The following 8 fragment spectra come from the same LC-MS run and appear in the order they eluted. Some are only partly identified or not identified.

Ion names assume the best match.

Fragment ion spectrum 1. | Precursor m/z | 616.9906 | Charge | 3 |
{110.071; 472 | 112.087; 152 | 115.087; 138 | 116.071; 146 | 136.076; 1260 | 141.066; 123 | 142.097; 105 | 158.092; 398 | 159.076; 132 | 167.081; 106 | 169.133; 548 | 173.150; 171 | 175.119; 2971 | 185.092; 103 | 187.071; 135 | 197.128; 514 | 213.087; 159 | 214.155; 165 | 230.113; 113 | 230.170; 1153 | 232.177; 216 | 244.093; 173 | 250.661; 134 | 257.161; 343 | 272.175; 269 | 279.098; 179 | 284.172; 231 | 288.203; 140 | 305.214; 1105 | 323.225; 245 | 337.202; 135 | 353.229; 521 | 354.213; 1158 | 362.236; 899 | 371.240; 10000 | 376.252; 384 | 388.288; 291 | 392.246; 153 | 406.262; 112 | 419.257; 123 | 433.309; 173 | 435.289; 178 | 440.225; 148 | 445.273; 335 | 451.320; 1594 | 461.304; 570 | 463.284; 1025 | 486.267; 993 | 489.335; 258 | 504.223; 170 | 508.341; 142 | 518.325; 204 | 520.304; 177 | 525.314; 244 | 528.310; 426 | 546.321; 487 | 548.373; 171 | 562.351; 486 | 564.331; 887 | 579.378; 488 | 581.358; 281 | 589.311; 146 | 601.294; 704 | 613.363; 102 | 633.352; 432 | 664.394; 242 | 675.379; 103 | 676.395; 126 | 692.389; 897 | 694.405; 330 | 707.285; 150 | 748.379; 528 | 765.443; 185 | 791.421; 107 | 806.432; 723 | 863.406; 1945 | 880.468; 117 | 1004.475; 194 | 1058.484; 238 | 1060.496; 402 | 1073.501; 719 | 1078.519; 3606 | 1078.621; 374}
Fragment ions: 451.320 = y1, 579.378 = y2, 694.405 = y3, 765.443 = y4, 880.468 = y5, 362.236 = b1, 463.284 = b2, 564.331 = b3, 692.389 = b4, 806.432 = b5, 433.309 = y1-H2O, 562.351 = y2-NH3, 676.395 = y3-H2O, 445.273 = b2-H2O, 546.321 = b3-H2O, 435.289 = a2, 664.394 = a4, 136.076 = immonium Y, 305.214 = cleaved tag
Rank 1: (+304.21)-GTTQNYDADQK(+304.21) (99%)

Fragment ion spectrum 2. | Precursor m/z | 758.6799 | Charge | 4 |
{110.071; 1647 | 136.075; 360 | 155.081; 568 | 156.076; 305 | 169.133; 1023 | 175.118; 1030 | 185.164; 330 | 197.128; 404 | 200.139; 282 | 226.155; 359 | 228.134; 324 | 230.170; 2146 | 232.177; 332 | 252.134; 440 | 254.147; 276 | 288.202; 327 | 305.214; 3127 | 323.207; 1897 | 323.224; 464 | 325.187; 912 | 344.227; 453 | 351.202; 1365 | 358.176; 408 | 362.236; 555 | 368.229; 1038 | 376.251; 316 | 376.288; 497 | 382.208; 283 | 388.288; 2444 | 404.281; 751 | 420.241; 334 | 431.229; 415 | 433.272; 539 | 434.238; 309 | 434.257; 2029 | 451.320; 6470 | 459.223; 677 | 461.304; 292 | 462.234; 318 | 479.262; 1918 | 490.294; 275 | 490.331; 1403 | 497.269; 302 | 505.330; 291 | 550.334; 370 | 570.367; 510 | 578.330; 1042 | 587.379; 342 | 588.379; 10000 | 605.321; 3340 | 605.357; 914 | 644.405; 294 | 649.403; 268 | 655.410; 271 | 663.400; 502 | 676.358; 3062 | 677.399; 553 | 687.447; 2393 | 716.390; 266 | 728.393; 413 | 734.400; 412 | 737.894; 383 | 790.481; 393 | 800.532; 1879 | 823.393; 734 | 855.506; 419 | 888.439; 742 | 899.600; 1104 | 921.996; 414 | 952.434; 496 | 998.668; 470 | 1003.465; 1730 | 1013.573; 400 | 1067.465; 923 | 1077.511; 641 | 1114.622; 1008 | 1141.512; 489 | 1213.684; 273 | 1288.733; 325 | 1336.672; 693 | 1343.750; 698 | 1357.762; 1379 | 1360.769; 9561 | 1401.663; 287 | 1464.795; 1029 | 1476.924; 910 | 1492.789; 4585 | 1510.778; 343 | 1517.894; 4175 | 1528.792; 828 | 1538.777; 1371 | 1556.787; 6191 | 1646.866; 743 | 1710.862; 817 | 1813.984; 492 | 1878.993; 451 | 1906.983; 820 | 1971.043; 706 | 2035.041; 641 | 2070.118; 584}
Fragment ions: 451.320 = y1, 588.379 = y2, 687.447 = y3, 344.227 = y3++, 800.532 = y4, 899.600 = y5, 998.668 = y6, 376.251 = y7+++, 1476.924 = y11, 362.236 = b1, 433.272 = b2, 490.294 = b3, 605.321 = b4, 676.358 = b5, 823.393 = b6, 952.434 = b7, 570.367 = y2-H2O, 888.439 = b7-CH4SO, 1538.777 = b10-NH3, 252.134 = int PGP, 325.187 = int PVQ, 351.202 = int PGPV, 382.208 = int GPVQ, 479.262 = int PGPVQ, 578.330 = int PGPVQV, 644.405 = int GK(+304.21)PG, 110.071 = immonium H, 305.214 = cleaved tag
Rank 1: (+304.21)-GAGDAM(+15.99)ENGK(+304.21)PGPVQVVLVHK(+304.21) (90%)

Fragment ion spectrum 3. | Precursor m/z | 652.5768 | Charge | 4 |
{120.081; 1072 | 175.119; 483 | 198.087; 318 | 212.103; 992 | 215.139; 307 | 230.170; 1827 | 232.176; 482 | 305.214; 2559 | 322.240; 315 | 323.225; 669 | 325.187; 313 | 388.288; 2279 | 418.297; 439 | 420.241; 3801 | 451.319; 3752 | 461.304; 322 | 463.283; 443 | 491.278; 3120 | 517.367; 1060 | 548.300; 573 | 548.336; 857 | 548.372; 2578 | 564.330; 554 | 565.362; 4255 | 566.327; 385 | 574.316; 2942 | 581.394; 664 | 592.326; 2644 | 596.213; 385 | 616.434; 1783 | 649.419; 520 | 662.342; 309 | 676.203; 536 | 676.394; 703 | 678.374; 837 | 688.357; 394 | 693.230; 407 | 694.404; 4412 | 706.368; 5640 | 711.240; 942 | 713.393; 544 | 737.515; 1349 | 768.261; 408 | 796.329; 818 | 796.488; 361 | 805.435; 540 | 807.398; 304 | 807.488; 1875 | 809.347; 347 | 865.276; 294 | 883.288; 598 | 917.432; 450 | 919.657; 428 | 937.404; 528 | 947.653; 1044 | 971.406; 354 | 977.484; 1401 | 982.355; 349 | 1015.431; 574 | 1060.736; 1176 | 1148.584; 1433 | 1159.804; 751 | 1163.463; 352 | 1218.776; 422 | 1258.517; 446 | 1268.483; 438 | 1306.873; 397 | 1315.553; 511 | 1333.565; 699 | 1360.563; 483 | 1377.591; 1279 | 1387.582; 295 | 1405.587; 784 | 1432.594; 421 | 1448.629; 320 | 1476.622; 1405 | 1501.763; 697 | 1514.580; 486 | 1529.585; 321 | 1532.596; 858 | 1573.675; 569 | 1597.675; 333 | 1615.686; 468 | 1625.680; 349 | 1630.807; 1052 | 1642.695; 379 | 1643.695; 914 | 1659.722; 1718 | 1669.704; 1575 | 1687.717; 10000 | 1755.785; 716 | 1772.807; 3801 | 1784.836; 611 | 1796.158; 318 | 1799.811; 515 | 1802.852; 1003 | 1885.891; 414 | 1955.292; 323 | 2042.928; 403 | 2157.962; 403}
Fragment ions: 451.319 = y1, 565.362 = y2, 694.404 = y3, 807.488 = y4, 1630.807 = y12, 1802.852 = y14, 420.241 = b1, 491.278 = b2, 592.326 = b3, 706.368 = b4, 805.435 = b5, 977.484 = b7, 1258.517 = b10, 1405.587 = b11, 1476.622 = b12, 1573.675 = b13, 1687.717 = b14, 2042.928 = b17, 548.336 = y2-NH3, 676.394 = y3-H2O, 807.398 = y12-NH3++, 1784.836 = y14-H2O, 574.316 = b3-H2O, 688.357 = b4-H2O, 1387.582 = b11-H2O, 1669.704 = b14-H2O, 463.283 = a2, 564.330 = a3, 678.374 = a4, 1377.591 = a11, 1448.629 = a12, 1659.722 = a14, 212.103 = int PN, 325.187 = int PNI, 120.081 = immonium F, 305.214 = cleaved tag
Rank 1: (+304.21)-DATNVGDEGGFAPNILENK(+304.21) plus a calcium ion in place of two protons (+37.947 Da), site not determined (90%)

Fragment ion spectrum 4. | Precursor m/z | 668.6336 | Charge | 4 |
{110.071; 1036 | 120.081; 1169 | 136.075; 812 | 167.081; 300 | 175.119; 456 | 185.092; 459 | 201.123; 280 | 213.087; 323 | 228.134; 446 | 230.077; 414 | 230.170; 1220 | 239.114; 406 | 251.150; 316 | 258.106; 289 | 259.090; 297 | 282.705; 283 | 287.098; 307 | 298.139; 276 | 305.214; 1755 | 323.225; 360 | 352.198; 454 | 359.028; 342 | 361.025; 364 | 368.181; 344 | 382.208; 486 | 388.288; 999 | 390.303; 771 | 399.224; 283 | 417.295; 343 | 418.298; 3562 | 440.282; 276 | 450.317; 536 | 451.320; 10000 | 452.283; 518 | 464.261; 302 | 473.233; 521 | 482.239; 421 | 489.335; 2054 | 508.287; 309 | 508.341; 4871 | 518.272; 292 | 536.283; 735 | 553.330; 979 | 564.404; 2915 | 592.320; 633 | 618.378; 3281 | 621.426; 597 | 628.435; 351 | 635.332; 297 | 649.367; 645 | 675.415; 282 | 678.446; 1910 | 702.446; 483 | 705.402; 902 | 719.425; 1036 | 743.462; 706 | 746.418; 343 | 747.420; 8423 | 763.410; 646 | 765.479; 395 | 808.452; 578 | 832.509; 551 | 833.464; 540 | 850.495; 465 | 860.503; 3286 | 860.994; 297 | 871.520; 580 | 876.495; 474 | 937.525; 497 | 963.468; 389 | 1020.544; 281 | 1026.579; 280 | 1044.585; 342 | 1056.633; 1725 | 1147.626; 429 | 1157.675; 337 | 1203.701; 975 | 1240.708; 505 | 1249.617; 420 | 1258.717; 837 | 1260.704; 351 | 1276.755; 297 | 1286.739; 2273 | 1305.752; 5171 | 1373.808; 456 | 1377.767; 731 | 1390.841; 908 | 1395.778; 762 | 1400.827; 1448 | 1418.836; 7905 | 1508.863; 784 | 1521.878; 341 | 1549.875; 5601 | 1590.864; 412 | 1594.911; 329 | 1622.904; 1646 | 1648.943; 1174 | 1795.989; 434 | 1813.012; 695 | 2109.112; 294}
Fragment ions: 451.320 = y1, 564.404 = y2, 282.705 = y2++, 678.446 = y3, 1276.755 = y9, 418.298 = b1, 489.335 = b2, 618.378 = b3, 747.420 = b4, 860.503 = b5, 1044.585 = b7, 1157.675 = b8, 1258.717 = b9, 1395.778 = b10, 1508.863 = b11, 1622.904 = b12, 1026.579 = b7-H2O, 1240.708 = b9-H2O, 1377.767 = b10-H2O, 390.303 = a1, 719.425 = a4, 832.509 = a5, 1594.911 = a12, 352.198 = int LTH, 399.224 = int PSLT, 536.283 = int PSLTH, 649.367 = int PSLTHL, 110.071 = immonium H, 305.214 = cleaved tag
Rank 1: (+304.21)-LAEELPSLTHLNLSGNNLK(+304.21) (90%)

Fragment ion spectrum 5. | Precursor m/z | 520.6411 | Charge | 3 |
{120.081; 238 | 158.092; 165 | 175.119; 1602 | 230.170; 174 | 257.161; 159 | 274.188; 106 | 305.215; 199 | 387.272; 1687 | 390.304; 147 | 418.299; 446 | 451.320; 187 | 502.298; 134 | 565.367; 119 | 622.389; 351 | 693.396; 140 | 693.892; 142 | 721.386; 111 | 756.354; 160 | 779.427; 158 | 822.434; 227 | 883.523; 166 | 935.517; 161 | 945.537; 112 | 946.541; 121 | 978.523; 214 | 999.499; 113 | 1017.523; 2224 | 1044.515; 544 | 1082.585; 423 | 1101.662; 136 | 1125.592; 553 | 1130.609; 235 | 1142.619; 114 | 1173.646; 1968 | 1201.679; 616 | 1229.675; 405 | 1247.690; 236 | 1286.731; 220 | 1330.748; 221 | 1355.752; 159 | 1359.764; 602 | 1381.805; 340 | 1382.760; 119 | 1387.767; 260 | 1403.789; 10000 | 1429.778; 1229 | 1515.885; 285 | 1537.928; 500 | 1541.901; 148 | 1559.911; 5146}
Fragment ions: none made
Rank 1: no reliable match

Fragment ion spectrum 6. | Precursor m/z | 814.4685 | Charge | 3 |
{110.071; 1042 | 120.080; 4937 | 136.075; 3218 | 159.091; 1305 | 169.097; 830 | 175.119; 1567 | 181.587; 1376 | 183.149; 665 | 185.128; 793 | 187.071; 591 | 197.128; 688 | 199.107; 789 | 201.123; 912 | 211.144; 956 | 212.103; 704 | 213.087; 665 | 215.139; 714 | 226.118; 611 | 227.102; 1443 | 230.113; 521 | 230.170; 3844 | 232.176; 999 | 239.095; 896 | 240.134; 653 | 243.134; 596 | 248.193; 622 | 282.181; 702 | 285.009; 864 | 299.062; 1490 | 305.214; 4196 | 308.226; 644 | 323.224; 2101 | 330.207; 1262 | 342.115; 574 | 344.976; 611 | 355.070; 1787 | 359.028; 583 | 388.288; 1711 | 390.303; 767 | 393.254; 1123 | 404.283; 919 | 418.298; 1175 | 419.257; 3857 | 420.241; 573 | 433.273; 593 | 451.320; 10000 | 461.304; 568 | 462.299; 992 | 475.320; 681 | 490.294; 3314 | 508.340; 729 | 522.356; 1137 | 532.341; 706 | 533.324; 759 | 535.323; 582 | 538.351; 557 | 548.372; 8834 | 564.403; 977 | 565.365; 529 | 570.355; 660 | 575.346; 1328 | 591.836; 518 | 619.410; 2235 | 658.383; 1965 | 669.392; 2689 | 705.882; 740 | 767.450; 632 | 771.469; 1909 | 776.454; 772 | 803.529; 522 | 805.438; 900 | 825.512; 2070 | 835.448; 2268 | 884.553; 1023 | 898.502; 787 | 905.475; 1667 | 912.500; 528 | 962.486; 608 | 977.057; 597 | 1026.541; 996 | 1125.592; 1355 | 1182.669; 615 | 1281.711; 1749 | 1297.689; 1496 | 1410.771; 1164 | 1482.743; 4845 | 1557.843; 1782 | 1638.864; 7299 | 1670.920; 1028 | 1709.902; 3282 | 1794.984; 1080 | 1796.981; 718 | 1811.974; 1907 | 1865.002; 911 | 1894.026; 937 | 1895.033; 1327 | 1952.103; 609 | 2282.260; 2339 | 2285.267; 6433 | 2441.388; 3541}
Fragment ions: 451.320 = y1, 548.372 = y2, 619.410 = y3, 803.529 = y5, 1182.669 = y8, 591.836 = y8++, 1297.689 = y9, 1557.843 = y11, 1670.920 = y12, 1952.103 = y15, 419.257 = b1, 490.294 = b2, 658.383 = b4, 771.469 = b5, 884.553 = b6, 1638.864 = b12, 1709.902 = b13, 1894.026 = b15, 462.299 = a2, 2441.388 = precursor, 240.134 = int APA, 282.181 = int PAI, 120.080 = immonium F, 305.214 = cleaved tag, 1895.033 = b15 M+1
Rank 1: (+304.21)-NAPAIIFIDELDAIAPK(+304.21) and a sodium ion in place of a proton (+21.982 Da), position not fixed by the fragments (90%)

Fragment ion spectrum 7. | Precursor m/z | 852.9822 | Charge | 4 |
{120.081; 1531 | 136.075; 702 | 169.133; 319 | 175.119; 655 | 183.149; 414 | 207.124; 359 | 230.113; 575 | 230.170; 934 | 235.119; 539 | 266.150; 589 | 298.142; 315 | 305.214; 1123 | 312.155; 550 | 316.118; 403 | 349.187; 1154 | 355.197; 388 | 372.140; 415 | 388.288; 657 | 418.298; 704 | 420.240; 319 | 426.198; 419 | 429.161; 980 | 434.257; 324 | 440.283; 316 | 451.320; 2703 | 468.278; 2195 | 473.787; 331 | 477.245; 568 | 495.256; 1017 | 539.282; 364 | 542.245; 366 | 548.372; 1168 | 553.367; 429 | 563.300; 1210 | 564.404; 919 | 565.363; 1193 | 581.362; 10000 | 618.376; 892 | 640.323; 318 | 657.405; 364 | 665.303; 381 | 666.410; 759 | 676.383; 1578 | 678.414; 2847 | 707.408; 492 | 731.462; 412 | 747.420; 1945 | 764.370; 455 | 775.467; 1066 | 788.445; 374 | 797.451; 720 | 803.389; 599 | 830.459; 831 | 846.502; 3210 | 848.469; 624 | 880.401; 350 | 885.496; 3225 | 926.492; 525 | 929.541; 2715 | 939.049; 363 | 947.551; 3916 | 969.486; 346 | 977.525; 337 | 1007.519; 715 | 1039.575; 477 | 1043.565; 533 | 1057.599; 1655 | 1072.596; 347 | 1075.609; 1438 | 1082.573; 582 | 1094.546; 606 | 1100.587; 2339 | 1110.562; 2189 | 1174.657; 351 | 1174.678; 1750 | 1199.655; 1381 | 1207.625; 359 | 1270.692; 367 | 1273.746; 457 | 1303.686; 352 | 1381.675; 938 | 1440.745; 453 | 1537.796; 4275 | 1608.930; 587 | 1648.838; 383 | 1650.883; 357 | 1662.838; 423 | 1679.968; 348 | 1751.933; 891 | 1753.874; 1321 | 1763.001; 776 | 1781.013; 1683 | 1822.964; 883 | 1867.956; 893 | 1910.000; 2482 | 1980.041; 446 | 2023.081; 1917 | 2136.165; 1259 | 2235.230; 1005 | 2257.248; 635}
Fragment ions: 451.320 = y1, 565.363 = y2, 666.410 = y3, 797.451 = y4, 926.492 = y5, 1039.575 = y6, 1303.686 = y8, 1440.745 = y9, 1537.796 = y10, 1650.883 = y11, 1751.933 = y12, 1822.964 = y13, 1910.000 = y14, 2023.081 = y15, 2136.165 = y16, 2235.230 = y17, 468.278 = b1, 581.362 = b2, 678.414 = b3, 775.467 = b4, 846.502 = b5, 947.551 = b6, 1075.609 = b7, 1174.678 = b8, 1273.746 = b9, 2257.248 = b18, 929.541 = b6-H2O, 1057.599 = b7-H2O, 440.283 = a1, 553.367 = a2, 207.124 = int PH-CO, 230.113 = int TQ, 235.119 = int PH, 266.150 = int PPA, 495.256 = int PPATQ, 136.075 = immonium Y, 305.214 = cleaved tag
Rank 1: (+304.21)-YLPPATQVVLISATLPHEILEMTNK(+304.21), carrying a sodium ion in place of a proton (+21.982 Da) at an undetermined site (90%)

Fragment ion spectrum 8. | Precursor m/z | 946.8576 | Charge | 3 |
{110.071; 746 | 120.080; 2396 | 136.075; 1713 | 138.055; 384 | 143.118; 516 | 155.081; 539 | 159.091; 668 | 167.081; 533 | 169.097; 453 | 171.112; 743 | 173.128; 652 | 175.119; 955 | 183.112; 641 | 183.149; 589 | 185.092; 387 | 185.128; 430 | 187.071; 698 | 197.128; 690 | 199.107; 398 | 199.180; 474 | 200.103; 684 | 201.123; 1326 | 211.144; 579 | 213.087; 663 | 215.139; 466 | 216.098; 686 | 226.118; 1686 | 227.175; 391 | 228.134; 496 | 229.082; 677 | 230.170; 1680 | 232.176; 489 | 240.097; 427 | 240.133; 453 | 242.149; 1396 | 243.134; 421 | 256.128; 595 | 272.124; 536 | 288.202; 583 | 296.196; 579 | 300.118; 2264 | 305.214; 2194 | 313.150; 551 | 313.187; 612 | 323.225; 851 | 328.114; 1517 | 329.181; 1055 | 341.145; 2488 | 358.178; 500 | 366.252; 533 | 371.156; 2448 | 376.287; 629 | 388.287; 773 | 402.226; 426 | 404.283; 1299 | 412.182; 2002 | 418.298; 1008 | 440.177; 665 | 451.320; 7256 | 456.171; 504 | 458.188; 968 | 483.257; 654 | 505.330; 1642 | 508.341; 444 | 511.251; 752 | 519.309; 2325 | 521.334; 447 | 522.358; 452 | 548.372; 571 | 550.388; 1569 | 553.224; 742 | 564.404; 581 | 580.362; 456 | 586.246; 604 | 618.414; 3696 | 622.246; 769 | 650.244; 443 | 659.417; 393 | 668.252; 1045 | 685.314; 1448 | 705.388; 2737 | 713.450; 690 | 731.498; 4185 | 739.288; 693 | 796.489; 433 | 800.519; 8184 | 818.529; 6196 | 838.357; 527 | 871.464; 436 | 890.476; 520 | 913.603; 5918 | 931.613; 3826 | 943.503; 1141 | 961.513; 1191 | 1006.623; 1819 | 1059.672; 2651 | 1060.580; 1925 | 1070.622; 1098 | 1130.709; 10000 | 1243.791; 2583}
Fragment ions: 505.330 = b2, 618.414 = b3, 731.498 = b4, 818.529 = b5, 931.613 = b6, 1059.672 = b7, 1130.709 = b8, 1243.791 = b9, 187.071 = y2-NH3, 800.519 = b5-H2O, 913.603 = b6-H2O, 272.124 = int AAE, 313.187 = int LQA, 328.114 = int PDD, 329.181 = int SLQ, 341.145 = int DPQ, 412.182 = int PQDA, 456.171 = int DDPQ, 511.251 = int PQDAV, 553.224 = int PDDPQ, 668.252 = int PDDPQD, 305.214 = cleaved tag
Rank 1: (+304.21)-TVLLSLQALLAAAEPDDPQDAVVAN (80%); else something else (20%)

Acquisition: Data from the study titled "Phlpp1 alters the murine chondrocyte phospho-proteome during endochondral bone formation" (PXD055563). Species of origin: Mus musculus. Cell lysis in SDS/TEAB, S-trap trypsin digestion, TMTpro labelling, basic pH fractionation into 12 concatenated fractions; part analysed as total proteome, rest Fe-NTA phosphopeptide enriched; nanoLC C18 120 min gradient, Orbitrap Eclipse DDA. Sample conditions: material: chondrocytes; extract: total protein (unenriched); fraction: 08. Protein cleavage by trypsin.